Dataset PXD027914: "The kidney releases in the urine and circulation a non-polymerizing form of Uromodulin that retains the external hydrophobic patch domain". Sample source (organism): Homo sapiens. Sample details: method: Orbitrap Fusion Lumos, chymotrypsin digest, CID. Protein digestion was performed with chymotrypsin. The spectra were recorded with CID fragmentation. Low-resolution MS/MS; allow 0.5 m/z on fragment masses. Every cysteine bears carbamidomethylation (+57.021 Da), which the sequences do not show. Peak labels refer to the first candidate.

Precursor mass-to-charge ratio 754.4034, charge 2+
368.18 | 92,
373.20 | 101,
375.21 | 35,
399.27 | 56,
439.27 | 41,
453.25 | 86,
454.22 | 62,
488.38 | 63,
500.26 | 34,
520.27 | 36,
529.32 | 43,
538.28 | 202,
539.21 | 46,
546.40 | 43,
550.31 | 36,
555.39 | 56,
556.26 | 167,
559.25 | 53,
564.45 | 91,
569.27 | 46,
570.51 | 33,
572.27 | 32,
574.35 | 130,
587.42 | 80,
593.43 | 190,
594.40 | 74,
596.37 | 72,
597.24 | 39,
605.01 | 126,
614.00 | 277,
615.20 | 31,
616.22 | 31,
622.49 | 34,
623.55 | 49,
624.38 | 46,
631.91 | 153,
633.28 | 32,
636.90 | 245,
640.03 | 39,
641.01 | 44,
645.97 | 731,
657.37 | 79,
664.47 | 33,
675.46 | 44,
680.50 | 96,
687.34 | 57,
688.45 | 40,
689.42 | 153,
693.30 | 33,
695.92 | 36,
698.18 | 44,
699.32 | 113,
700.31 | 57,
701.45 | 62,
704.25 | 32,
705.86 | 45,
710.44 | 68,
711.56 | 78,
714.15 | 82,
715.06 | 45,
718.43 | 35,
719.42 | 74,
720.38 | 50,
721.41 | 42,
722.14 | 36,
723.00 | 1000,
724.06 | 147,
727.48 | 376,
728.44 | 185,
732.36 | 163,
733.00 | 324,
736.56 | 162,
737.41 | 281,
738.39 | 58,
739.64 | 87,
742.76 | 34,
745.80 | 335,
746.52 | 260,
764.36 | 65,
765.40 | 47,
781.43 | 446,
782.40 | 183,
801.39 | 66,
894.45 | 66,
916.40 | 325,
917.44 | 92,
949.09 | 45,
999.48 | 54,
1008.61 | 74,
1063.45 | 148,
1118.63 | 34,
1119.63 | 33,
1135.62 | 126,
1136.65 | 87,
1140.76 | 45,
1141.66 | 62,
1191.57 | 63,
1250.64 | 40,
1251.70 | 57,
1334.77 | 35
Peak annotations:
| m/z | ion |
|---|---|
| 500.26 | y4 |
| 587.42 | y5 |
| 781.43 | y7 |
| 894.45 | y8 |
| 1135.62 | y10 |
| 1250.64 | y11 |
| 373.20 | b3 |
| 727.48 | b6 |
| 1008.61 | b9 |
| 569.27 | y5-H2O |
| 764.36 | y7-NH3 |
| 1118.63 | y10-NH3 |
| 596.37 | b5-H2O |
| 710.44 | b6-NH3 |
| 745.80 | parent-H2O²⁺ |
| 728.44 | b6 iso1 |
| 782.40 | y7 iso1 |
| 1136.65 | y10 iso1 |
Candidate peptides:
1. TRDQLLPPSPNNR: 99%
Modifications: none
Formula: C63H106N22O21
Mass error: +1.3 ppm
Bond coverage: 6 of 12
Neutral mass: 1506.792 Da
Peptide ends: one end was not made by the enzyme